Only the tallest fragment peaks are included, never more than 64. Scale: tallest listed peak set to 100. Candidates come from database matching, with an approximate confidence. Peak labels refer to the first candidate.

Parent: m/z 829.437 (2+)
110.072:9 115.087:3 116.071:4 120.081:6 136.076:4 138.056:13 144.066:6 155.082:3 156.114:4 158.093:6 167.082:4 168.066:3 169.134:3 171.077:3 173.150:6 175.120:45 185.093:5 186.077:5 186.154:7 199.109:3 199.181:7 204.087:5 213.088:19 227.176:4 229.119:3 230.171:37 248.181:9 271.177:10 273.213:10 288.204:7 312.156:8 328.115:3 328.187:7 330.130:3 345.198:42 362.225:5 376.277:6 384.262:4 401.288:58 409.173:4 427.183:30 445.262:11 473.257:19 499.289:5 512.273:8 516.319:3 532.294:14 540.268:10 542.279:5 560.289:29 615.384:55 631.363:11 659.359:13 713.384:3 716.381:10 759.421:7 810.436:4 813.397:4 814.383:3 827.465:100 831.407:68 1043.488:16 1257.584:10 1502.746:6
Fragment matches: {"y1-NH3": 158.093, "y1": 175.120, "int DP-CO": 185.093, "int LI-CO": 199.181, "int DP": 213.088, "int LI": 227.176, "int DL": 229.119, "intact tag": 230.171, "y2-NH3": 271.177, "y2": 288.204, "int PN[Deamidated]V": 312.156, "int DPN[Deamidated]": 328.115, "int VDL": 328.187, "int N[Deamidated]VD": 330.130, "b1": 345.198, "y3-NH3": 384.262, "y3": 401.288, "int DPN[Deamidated]V": 427.183, "a2": 445.262, "b2": 473.257, "y4-NH3": 499.289, "y4": 516.319, "a3": 532.294, "int PN[Deamidated]VDL": 540.268, "b3-H2O": 542.279, "b3": 560.289, "y5": 615.384, "a4": 631.363, "b4": 659.359, "y6-NH3": 713.384, "b5": 716.381, "y7-NH3": 810.436, "b6-H2O": 813.397, "b6-NH3": 814.383, "y7": 827.465, "b6": 831.407, "b8": 1043.488, "b10": 1257.584}
Best match: [TMT6plex]-N[Deamidated]QSVGDPN[Deamidated]VDLIR
ID confidence: 99%
Modified residues: a TMT 6/10/11-plex tag on the N-terminus, deamidation on N1 and deamidation on N8
Bond coverage: 11 of 12
Protein match: Lysosome membrane protein 2 (Scarb2, O35114)
Location: 122-134
Organism: Mus musculus
Measured neutral mass: 1656.859 Da
Order taken from the database: P7-N8

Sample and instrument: This one is from Mus musculus. Conditions of this sample: strain: C57BL/6J; material: pancreatic islets.